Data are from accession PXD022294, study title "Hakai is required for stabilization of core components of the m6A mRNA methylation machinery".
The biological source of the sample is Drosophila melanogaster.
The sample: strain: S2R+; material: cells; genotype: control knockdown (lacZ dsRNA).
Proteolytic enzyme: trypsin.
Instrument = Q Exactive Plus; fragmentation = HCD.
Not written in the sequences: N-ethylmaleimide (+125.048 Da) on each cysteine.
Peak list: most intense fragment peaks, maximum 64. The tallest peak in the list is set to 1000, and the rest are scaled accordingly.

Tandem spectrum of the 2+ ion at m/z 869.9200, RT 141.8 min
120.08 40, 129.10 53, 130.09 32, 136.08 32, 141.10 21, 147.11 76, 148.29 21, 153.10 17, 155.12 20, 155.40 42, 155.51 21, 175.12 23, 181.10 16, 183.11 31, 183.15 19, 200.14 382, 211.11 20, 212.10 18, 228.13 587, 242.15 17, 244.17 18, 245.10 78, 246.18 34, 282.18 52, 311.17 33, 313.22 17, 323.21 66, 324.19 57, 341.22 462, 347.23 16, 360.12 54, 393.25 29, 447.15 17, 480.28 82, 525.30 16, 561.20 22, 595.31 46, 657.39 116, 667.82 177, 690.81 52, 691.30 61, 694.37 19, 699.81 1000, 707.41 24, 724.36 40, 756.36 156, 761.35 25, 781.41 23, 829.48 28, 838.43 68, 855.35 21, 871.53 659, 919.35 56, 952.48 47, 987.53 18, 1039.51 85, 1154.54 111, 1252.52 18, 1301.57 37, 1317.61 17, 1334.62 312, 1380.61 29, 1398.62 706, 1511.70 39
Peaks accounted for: 120.08 -> immonium F | 129.10 -> y1-H2O | 130.09 -> y1-NH3 | 147.11 -> y1 | 200.14 -> a2 | 211.11 -> b2-NH3 | 228.13 -> b2 | 245.10 -> internal PM[Oxidation] | 246.18 -> y2 | 313.22 -> a3 | 323.21 -> b3-H2O | 324.19 -> b3-NH3 | 341.22 -> b3 | 360.12 -> internal PM[Oxidation]D | 393.25 -> y3 | 447.15 -> internal PM[Oxidation]DS | 480.28 -> y4 | 561.20 -> internal PM[Oxidation]DSN | 595.31 -> y5 | 667.82 -> y13-CH4SO^2 | 690.81 -> y13-H2O^2 | 691.30 -> y13-NH3^2 | 694.37 -> y6 | 699.81 -> y13^2 | 724.36 -> y14-CH4SO^2 | 756.36 -> y14^2 | 781.41 -> y7 | 838.43 -> y8 | 952.48 -> y9 | 1039.51 -> y10 | 1154.54 -> y11 | 1301.57 -> y12 | 1334.62 -> y13-CH4SO | 1380.61 -> y13-H2O | 1398.62 -> y13 | 1511.70 -> y14
Best candidate: NLLPM[Oxidation]DSNGSVDSFVK
How sure: confident, 99%
Other possibilities: nothing close
PTMs: oxidation on M5 | Molecular formula: C74H119N19O27S | Monoisotopic mass: 1737.8244 Da | Explained intensity: 78% | Backbone bonds with an ion: 14 of 15 | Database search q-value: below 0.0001 | Protein: Protein unc-13 homolog 4B (stac, Q9VBY8) | Measured neutral mass: 1737.825 Da